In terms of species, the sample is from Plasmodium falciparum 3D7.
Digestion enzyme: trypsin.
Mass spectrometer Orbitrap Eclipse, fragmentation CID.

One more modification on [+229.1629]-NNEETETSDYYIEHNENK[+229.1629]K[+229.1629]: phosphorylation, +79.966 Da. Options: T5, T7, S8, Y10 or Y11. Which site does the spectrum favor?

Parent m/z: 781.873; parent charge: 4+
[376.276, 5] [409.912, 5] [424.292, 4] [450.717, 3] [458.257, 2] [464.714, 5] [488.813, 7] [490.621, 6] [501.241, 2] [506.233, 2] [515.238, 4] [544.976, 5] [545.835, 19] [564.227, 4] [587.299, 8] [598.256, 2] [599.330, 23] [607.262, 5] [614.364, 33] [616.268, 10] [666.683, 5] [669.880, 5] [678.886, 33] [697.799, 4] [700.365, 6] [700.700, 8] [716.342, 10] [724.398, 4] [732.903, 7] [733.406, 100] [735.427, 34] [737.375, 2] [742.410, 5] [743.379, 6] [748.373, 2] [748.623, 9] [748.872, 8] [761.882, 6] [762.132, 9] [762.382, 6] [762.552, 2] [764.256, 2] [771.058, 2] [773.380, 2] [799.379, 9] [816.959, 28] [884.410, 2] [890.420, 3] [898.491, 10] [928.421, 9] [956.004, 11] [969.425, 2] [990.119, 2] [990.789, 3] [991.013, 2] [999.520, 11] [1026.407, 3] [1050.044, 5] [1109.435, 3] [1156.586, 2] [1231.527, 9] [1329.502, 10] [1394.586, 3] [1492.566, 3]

The answer is T5, corresponding to [+229.1629]-NNEET[+79.9663]ETSDYYIEHNENK[+229.1629]K[+229.1629]. A fit to y13+++ at 700.365, y14+++ at 743.379 and y13++ at 1050.044 is obtained with T5 and not with T7. A modification at T5 accounts for y13+++ at 700.365, y14+++ at 743.379 and y12++ at 999.520, whereas one at S8 does not. The signal assigned to y10+++ at 599.330, y11++ at 956.004 and y12++ at 999.520 is compatible with T5 and not with Y10.

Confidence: confident
Fragment assignments: y1 376.28 | y6+++ 409.91 | y3++ 424.29 | b2 458.26 | y4++ 488.81 | y8+++ 490.62 | y9+++ 544.98 | y5++ 545.84 | b3 587.30 | y10+++ 599.33 | y6++ 614.36 | y12+++ 666.68 | y7-H2O++ 669.88 | y7++ 678.89 | y13+++ 700.37 | y13+++ isotope 700.70 | b4 716.34 | y8++ 735.43 | y14+++ 743.38 | b5-H3PO4 799.38 | y9++ 816.96 | y10++ 898.49 | b6-H3PO4 928.42 | y11++ 956.00 | y12-NH3++ 991.01 | y12++ 999.52 | b6 1026.41 | y13++ 1050.04 | b7-H2O 1109.44 | b9-H3PO4 1231.53 | b9 1329.50 | b10-H3PO4 1394.59 | b10 1492.57